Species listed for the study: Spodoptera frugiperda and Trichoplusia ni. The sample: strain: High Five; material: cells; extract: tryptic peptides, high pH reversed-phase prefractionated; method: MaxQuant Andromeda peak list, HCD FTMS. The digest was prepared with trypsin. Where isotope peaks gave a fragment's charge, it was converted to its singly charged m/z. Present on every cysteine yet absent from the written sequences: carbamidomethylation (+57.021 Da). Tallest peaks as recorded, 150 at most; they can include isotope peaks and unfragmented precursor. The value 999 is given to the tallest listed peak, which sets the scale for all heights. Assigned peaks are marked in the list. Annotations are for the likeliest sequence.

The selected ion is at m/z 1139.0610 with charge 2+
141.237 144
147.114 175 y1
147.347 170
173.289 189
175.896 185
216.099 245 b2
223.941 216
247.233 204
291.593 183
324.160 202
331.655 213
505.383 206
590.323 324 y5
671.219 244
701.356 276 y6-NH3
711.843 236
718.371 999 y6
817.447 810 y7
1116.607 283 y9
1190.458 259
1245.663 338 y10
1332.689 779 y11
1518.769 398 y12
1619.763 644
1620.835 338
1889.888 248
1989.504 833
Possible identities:
  TNTAGGGVTWSEWLVQTNDIK (prob. 90%)
PTMs: none
Monoisotopic mass: 2276.1073 Da
Explained intensity: 50%
Cleavages seen: 9 of 20
Organism: Trichoplusia ni
Order not shown by the fragments: T1-N2, T3-T9, W13-L14, T17-I20